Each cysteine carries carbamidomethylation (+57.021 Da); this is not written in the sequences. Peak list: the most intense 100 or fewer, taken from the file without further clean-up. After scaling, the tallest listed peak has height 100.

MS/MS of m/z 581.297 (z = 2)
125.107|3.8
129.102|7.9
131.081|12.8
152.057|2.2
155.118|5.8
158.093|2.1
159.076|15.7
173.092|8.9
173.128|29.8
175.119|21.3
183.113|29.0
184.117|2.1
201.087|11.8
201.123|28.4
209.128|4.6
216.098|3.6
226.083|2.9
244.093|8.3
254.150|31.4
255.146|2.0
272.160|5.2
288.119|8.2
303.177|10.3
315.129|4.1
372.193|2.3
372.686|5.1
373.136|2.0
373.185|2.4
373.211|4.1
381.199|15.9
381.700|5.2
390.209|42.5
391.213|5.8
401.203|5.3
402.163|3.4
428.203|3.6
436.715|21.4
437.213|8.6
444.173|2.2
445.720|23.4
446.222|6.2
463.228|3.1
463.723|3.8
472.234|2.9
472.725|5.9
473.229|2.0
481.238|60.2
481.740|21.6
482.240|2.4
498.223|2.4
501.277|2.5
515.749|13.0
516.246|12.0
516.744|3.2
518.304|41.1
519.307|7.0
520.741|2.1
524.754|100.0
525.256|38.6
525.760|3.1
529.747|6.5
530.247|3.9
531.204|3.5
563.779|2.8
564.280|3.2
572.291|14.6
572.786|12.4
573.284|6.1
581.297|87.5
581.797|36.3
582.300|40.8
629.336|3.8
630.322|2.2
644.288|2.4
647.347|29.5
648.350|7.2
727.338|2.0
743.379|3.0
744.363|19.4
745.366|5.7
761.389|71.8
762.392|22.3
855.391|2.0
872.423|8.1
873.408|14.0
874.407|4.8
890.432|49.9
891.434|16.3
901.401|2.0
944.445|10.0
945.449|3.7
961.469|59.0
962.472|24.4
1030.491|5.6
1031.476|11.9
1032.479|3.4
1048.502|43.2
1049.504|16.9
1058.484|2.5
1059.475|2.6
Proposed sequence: LSAENEKSQR (99%)
Chemical formula: C46H80N16O19
Calculated mass: 1160.5786 Da
Bonds covered: 9 of 9
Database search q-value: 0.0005
From protein: Non-muscle myosin II heavy chain (Q8SWQ7)
Order not shown by the fragments: none
Fragment ions:
int. SA-CO	131.08
y1-NH3	158.09
int. SA	159.08
int. AE-CO	173.09
a2	173.13
y1	175.12
b2-H2O	183.11
b2-H2O iso1	184.12
int. AE	201.09
b2	201.12
int. SQ	216.10
int. EN-H2O	226.08
int. EN	244.09
b3-H2O	254.15
b3	272.16
int. SAE	288.12
y2	303.18
int. AEN	315.13
y6-NH3^2+	372.69
int. ENE	373.14
y6-NH3^2+ iso1	373.19
a4	373.21
y6^2+	381.20
y6^2+ iso1	381.70
y3	390.21
y3 iso1	391.21
b4	401.20
int. SAEN	402.16
y7-H2O^2+	436.72
y7-H2O^2+ iso1	437.21
int. AENE	444.17
y7^2+	445.72
y7^2+ iso1	446.22
y8-H2O^2+	472.23
y8-NH3^2+	472.73
y8-NH3^2+ iso1	473.23
y8^2+	481.24
y8^2+ iso1	481.74
y8^2+ iso2	482.24
b5-NH3	498.22
y4-NH3	501.28
y9-H2O^2+	515.75
y9-H2O^2+ iso1	516.25
y9-H2O^2+ iso2	516.74
y4	518.30
y4 iso1	519.31
y9^2+	524.75
y9^2+ iso1	525.26
y9^2+ iso2	525.76
parent-H2O^2+	572.29
parent^2+	581.30
parent^2+ iso1	581.80
parent^2+ iso2	582.30
y5-H2O	629.34
y5-NH3	630.32
b6	644.29
y5	647.35
y5 iso1	648.35
y6-H2O	743.38
y6-NH3	744.36
y6-NH3 iso1	745.37
y6	761.39
y6 iso1	762.39
y7-H2O	872.42
y7-NH3	873.41
y7-NH3 iso1	874.41
y7	890.43
y7 iso1	891.43
y8-NH3	944.45
y8-NH3 iso1	945.45
y8	961.47
y8 iso1	962.47
y9-H2O	1030.49
y9-NH3	1031.48
y9-NH3 iso1	1032.48
y9	1048.50
y9 iso1	1049.50

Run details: The study's record names Homo sapiens and Doryteuthis pealeii. Peptides were generated by digestion with trypsin. Spectra were recorded on Orbitrap Exploris 480 using HCD fragmentation.